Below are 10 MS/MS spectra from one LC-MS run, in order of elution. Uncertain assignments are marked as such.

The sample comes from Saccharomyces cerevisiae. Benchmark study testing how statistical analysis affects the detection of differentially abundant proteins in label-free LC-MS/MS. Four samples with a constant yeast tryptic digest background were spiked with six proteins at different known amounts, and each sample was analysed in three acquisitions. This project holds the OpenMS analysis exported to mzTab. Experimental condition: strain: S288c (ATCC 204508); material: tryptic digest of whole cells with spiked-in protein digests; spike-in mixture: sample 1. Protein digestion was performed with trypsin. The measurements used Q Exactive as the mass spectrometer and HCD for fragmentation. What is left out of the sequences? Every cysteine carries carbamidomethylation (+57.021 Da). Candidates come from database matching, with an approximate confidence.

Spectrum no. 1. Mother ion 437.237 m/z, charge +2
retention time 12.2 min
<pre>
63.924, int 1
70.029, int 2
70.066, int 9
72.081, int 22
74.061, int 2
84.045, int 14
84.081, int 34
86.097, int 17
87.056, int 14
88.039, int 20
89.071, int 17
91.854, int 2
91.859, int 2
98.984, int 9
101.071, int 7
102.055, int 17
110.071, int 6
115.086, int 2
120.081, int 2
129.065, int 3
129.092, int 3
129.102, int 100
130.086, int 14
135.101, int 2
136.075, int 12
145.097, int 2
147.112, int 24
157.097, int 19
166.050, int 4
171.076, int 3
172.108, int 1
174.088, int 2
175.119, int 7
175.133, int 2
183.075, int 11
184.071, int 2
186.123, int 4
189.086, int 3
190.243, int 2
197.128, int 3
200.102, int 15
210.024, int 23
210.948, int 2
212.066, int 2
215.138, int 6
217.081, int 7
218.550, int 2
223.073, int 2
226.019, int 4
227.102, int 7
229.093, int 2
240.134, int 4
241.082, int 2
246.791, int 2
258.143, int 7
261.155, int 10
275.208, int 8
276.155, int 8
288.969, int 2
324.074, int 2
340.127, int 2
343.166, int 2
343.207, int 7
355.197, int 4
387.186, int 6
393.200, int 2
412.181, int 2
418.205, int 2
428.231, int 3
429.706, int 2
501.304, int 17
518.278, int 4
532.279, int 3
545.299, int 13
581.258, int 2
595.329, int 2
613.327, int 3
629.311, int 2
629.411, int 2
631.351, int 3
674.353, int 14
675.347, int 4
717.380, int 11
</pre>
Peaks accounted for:
70.066 imm(P)
72.081 imm(V)
74.061 imm(T)
84.045 imm(E-H2O)
84.081 imm(K-NH3)
88.039 imm(D)
102.055 imm(E)
129.102 a(2)
130.086 y(1)-NH3
147.112 y(1)
157.097 b(2)
240.134 b(3)-H2O
258.143 b(3)
275.208 y(2)
355.197 internal PEK
428.231 precursor-H2O(2+)
501.304 y(4)
581.258 b(6)-H2O
717.380 y(6)
Possible sequences:
- GVTDPEKK	0.90
Protein: GMP synthase [glutamine-hydrolyzing] (GUA1, P38625)
Residues: 296-303
Organism: Saccharomyces cerevisiae

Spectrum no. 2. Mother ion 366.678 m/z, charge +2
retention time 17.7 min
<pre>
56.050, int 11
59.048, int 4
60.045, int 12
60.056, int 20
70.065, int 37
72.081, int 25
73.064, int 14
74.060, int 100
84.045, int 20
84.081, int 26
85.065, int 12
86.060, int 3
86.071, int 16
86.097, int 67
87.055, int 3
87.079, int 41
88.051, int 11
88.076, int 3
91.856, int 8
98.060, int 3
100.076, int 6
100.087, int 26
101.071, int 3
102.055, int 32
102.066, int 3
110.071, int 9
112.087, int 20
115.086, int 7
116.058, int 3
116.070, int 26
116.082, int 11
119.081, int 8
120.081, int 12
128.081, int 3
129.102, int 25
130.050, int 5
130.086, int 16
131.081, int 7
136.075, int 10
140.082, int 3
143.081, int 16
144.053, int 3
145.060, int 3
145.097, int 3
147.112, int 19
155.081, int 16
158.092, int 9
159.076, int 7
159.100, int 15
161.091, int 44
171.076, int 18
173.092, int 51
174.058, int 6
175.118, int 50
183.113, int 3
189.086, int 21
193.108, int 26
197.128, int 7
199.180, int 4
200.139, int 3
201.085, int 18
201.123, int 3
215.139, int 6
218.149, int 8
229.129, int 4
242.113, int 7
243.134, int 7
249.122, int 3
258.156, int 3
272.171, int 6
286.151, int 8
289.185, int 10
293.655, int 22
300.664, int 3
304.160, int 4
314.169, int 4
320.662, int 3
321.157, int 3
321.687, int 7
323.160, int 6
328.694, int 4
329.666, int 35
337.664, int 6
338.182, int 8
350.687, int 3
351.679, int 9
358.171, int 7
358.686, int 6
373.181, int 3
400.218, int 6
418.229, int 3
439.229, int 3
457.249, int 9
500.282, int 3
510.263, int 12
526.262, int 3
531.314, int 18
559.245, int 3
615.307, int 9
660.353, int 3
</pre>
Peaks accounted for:
84.045 imm(E-H2O)
84.081 imm(K-NH3)
87.055 imm(N)
102.055 a(1)
129.102 y(1)-H2O
130.086 y(1)-NH3
147.112 y(1)
173.092 a(2)
200.139 y(2)-H2O
201.085 b(2)
201.123 y(2)-NH3
218.149 y(2)
289.185 y(3)
358.171 precursor-NH3(2+)
Possible sequences:
- EAENAAK	0.85
Protein: Asparagine--tRNA ligase, cytoplasmic (DED81, P38707)
Residues: 92-98
Organism: Saccharomyces cerevisiae

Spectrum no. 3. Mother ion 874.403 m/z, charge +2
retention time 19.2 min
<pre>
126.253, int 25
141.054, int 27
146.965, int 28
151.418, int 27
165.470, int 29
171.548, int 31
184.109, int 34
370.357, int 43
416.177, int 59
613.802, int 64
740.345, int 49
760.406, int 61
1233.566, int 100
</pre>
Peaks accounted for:
416.177 b(4)
1233.566 y(11)
Possible sequences:
- ATNEVGNSDEQDNKVK	0.60

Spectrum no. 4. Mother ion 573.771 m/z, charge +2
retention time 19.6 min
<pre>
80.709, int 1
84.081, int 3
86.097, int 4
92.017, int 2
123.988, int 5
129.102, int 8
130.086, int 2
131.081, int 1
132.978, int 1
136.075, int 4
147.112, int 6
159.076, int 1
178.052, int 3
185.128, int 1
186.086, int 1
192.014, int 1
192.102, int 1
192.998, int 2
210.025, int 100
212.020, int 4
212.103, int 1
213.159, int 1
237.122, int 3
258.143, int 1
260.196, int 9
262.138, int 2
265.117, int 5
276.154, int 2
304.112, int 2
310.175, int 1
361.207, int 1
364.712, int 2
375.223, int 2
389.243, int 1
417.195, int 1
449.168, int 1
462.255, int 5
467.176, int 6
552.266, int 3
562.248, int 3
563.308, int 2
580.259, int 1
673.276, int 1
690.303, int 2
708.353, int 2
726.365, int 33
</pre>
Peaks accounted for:
84.081 imm(K-NH3)
86.097 imm(L/I)
129.102 y(1)-H2O
130.086 y(1)-NH3
131.081 a(2)
147.112 y(1)
159.076 b(2)
212.103 b(3)-H2O
262.138 y(2)
562.248 y(5)
673.276 y(6)-NH3
690.303 y(6)
Possible sequences:
- ASANIQDANDK	0.90
Protein: Nucleolar protein NET1 (NET1, P47035)
Residues: 898-908
Organism: Saccharomyces cerevisiae

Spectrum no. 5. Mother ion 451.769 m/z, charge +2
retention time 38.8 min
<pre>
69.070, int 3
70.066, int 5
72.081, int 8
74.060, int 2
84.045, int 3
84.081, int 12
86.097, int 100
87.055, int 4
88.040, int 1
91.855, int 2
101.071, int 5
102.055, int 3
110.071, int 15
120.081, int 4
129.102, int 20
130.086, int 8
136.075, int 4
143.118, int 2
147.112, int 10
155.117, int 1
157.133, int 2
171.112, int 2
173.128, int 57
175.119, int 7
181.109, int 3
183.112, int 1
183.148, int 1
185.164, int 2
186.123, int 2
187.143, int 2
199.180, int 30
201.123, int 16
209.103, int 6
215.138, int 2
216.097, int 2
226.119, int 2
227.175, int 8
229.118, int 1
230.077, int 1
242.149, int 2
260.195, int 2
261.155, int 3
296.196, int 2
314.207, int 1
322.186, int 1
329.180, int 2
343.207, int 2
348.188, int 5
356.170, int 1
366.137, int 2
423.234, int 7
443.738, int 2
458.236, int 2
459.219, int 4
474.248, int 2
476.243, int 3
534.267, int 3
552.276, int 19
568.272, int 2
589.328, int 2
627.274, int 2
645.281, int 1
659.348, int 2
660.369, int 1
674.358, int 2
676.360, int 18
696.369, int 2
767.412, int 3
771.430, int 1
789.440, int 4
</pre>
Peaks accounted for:
84.045 imm(Q-NH3)
84.081 imm(K-NH3)
86.097 imm(L/I)
87.055 imm(N)
101.071 imm(Q)
129.102 y(1)-H2O
130.086 y(1)-NH3
147.112 y(1)
173.128 internal LS-CO
183.112 internal LS-H2O
199.180 a(2)
201.123 internal LS
216.097 internal QS
227.175 b(2)
242.149 internal IQ
261.155 y(2)
296.196 b(3)-H2O
314.207 b(3)
329.180 internal SIQ
348.188 y(3)
458.236 y(4)-H2O
459.219 y(4)-NH3
476.243 y(4)
589.328 y(5)
676.360 y(6)
771.430 y(7)-H2O
789.440 y(7)
Possible sequences:
- ILSIQSNK	0.99
Protein: Protein phosphatase 1 regulatory subunit SDS22 (SDS22, P36047)
Residues: 207-214
Organism: Saccharomyces cerevisiae

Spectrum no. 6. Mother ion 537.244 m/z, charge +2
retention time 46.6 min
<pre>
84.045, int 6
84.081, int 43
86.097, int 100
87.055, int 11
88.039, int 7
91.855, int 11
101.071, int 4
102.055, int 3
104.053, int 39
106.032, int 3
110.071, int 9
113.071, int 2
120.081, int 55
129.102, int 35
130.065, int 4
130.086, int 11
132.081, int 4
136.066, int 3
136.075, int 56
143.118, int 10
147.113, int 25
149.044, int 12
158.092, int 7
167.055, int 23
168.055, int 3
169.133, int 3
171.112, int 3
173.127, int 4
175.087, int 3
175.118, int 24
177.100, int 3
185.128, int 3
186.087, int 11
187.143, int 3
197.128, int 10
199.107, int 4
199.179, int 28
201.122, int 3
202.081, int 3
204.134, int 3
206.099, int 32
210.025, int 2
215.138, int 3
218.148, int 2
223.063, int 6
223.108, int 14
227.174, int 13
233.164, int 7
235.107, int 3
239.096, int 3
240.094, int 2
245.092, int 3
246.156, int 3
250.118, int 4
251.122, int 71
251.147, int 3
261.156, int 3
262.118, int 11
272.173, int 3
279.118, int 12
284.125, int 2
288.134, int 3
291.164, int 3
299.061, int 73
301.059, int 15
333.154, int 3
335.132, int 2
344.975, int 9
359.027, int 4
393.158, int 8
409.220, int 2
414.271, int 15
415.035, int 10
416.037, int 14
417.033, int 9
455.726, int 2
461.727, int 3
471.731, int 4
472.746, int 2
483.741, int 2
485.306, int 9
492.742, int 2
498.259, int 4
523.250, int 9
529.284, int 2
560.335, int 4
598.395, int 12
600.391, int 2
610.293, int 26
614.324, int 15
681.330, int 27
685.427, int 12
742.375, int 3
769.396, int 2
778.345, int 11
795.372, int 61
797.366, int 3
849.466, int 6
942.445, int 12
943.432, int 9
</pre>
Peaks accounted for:
87.055 imm(N)
104.053 imm(M)
120.081 imm(F)
136.075 imm(Y)
158.092 y(1)-NH3
175.118 y(1)
246.156 y(2)
251.122 a(2)
279.118 b(2)
333.154 internal FNA
393.158 b(3)
409.220 y(3)
610.293 y(5)
681.330 y(6)
778.345 y(7)-NH3
795.372 y(7)
942.445 y(8)
Possible sequences:
- MFNASNYAR	0.99
Protein: Oligomycin resistance ATP-dependent permease YOR1 (YOR1, P53049)
Residues: 293-301
Organism: Saccharomyces cerevisiae

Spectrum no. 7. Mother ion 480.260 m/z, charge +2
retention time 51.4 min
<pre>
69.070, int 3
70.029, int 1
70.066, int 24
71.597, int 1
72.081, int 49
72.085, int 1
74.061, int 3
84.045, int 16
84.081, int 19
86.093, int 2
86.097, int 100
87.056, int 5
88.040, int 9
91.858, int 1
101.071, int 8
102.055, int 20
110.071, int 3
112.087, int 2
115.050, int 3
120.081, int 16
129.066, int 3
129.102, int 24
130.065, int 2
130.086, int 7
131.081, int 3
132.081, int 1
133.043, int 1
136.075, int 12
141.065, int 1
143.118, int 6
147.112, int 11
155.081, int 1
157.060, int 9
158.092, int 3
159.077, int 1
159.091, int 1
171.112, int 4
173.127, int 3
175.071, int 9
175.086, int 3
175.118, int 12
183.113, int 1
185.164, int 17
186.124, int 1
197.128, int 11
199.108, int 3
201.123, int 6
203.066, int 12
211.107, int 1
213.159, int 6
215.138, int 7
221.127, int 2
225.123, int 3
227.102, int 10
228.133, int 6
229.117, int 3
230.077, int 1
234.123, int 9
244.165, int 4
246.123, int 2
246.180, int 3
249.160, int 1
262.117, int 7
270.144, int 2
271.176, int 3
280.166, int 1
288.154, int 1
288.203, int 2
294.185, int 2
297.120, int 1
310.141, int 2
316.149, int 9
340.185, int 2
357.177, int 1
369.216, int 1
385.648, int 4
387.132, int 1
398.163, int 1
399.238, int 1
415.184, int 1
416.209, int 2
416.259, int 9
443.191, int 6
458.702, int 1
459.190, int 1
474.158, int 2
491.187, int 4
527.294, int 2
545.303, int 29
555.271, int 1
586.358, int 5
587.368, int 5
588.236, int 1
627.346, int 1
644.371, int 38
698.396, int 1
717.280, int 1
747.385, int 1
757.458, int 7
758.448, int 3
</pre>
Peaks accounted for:
72.081 imm(V)
84.045 imm(E-H2O)
86.097 imm(L/I)
88.040 imm(D)
101.071 imm(Q)
102.055 imm(E)
112.087 imm(R-NH3)
158.092 y(1)-NH3
175.071 a(2)
175.118 y(1)
185.164 internal IV-CO
201.123 internal DI-CO
203.066 b(2)
213.159 internal IV
229.117 internal DI
271.176 y(2)-NH3
288.154 a(3)
288.203 y(2)
316.149 b(3)
357.177 internal VEQ
399.238 y(3)-NH3
416.259 y(3)
527.294 y(4)-H2O
545.303 y(4)
627.346 y(5)-NH3
644.371 y(5)
757.458 y(6)
Possible sequences:
- SDIVEQLR	0.99
Protein: Exocyst complex component SEC10 (SEC10, Q06245)
Residues: 177-184
Organism: Saccharomyces cerevisiae

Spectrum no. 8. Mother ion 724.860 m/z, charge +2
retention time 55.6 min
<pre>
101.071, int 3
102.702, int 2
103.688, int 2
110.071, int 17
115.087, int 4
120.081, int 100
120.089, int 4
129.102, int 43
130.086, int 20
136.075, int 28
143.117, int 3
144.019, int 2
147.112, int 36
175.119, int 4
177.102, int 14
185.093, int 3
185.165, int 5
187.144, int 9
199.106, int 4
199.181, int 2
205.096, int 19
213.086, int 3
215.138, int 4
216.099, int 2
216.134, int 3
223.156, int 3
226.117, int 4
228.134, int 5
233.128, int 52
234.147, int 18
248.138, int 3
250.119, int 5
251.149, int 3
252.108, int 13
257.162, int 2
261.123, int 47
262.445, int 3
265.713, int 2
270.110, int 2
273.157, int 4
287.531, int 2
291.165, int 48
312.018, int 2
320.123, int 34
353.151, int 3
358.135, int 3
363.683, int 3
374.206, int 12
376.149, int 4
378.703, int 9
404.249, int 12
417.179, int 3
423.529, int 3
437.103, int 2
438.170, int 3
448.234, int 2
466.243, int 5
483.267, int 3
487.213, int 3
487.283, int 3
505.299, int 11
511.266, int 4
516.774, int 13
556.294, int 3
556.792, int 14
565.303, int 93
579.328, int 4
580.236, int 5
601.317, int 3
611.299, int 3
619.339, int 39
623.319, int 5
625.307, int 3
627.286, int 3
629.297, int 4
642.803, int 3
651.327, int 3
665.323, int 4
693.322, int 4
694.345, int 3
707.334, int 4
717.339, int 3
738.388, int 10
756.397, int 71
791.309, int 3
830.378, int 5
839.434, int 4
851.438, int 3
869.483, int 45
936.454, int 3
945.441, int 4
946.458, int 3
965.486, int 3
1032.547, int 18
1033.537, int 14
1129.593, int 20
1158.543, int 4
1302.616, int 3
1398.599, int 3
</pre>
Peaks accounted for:
110.071 imm(H)
120.081 imm(F)
129.102 y(1)-H2O
130.086 y(1)-NH3
136.075 imm(Y)
147.112 y(1)
177.102 a(2)
185.093 internal DP-CO
187.144 internal TI-CO
205.096 b(2)
213.086 internal DP
215.138 internal TI
216.099 internal NT
216.134 y(2)-H2O
223.156 internal LH-CO
233.128 internal PY-CO
234.147 y(2)
251.149 internal LH
252.108 internal HN
261.123 internal PY
270.110 internal GDP
273.157 y(3)-H2O
291.165 y(3)
320.123 b(3)
374.206 internal PYL
376.149 internal DPY
378.703 y(7)(2+)
404.249 y(4)
417.179 b(4)
466.243 internal LHNT
487.283 y(5)-H2O
505.299 y(5)
511.266 internal PYLH
516.774 y(9)(2+)
556.294 y(10)-H2O(2+)
556.792 y(10)-NH3(2+)
565.303 y(10)(2+)
580.236 b(5)
619.339 y(6)
625.307 internal PYLHN
642.803 b(12)-H2O(2+)
651.327 y(12)(2+)
665.323 a(6)
693.322 b(6)
738.388 y(7)-H2O
756.397 y(7)
830.378 b(7)
869.483 y(8)
1032.547 y(9)
1129.593 y(10)
1158.543 b(10)
1302.616 b(12)
Possible sequences:
- FGDPYLHNTIGSK	0.99
Protein: Golgi to ER traffic protein 4 (GET4, Q12125)
Residues: 131-143
Organism: Saccharomyces cerevisiae

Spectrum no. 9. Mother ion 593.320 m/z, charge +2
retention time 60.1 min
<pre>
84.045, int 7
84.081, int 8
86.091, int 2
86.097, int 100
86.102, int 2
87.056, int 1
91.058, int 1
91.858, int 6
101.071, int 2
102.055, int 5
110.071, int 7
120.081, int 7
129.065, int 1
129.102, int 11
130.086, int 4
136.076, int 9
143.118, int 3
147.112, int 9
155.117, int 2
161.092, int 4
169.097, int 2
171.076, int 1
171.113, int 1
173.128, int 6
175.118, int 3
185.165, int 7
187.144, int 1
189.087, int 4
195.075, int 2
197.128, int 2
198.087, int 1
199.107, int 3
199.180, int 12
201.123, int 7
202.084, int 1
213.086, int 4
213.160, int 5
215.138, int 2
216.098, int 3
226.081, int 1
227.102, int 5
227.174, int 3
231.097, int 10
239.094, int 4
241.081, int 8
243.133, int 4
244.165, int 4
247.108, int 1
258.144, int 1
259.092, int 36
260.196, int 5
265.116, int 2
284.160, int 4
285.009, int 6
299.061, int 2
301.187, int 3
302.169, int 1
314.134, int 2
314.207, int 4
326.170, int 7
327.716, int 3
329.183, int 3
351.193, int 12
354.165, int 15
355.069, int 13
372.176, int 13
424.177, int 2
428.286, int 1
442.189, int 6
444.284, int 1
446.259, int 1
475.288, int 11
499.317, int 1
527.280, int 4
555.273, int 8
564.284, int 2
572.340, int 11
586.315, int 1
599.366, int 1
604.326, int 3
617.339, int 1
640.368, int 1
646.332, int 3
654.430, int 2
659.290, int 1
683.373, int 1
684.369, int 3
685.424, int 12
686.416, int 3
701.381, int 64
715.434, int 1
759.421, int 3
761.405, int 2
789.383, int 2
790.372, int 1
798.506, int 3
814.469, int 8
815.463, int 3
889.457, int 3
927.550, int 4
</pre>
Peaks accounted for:
84.045 imm(E-H2O)
84.081 imm(K-NH3)
86.097 imm(L/I)
101.071 imm(Q)
102.055 a(1)
129.102 y(1)-H2O
130.086 y(1)-NH3
147.112 y(1)
198.087 internal SQ-H2O
199.107 internal PE-CO
199.180 internal LL-CO
215.138 internal EL-CO
216.098 internal SQ
227.102 internal PE
227.174 internal LL
231.097 a(2)
241.081 b(2)-H2O
243.133 internal EL
259.092 b(2)
260.196 y(2)
314.134 internal PES
329.183 internal SQL
351.193 y(6)(2+)
354.165 b(3)-H2O
372.176 b(3)
442.189 internal PESQ
475.288 y(4)
555.273 internal PESQL
586.315 y(5)-H2O
604.326 y(5)
683.373 y(6)-H2O
701.381 y(6)
814.469 y(7)
927.550 y(8)
Possible sequences:
- EELLPESQLK	0.99
Protein: DNA topoisomerase 1 (TOP1, P04786)
Residues: 648-657
Organism: Saccharomyces cerevisiae

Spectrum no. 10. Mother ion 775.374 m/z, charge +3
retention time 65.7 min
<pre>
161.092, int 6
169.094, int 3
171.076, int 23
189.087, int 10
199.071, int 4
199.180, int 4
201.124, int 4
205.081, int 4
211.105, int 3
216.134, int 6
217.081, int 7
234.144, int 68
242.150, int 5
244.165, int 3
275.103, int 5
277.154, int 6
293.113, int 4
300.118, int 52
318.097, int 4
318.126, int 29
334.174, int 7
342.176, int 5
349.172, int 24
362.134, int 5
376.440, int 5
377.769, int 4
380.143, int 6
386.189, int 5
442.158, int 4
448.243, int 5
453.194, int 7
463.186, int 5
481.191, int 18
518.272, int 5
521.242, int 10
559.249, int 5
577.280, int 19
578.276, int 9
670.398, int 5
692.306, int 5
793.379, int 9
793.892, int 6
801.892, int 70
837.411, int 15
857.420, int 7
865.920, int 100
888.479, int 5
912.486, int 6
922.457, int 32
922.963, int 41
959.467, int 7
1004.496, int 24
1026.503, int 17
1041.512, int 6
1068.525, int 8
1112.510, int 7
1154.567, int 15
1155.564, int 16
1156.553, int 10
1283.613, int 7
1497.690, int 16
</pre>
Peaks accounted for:
161.092 a(2)
171.076 b(2)-H2O
189.087 b(2)
199.071 internal SE-H2O
216.134 y(2)-H2O
217.081 internal SE
234.144 y(2)
242.150 internal LGA
275.103 internal EY-H2O
277.154 internal YL
293.113 internal EY
300.118 b(3)-H2O
318.126 b(3)
334.174 internal YLG
349.172 y(3)
362.134 internal SEY-H2O
380.143 internal SEY
448.243 y(4)
453.194 a(4)
463.186 b(4)-H2O
481.191 b(4)
577.280 y(5)
692.306 y(6)
793.379 y(14)-NH3(2+)
801.892 y(14)(2+)
837.411 y(15)(2+)
865.920 y(16)(2+)
922.457 y(17)(2+)
922.963 y(17)(2+) iso1
1068.525 y(19)(2+)
Possible sequences:
- TSEYLGAPSCRPTIVDEVDSK	0.99
Protein: DNA mismatch repair protein MSH6 (MSH6, Q03834)
Residues: 914-934
Organism: Saccharomyces cerevisiae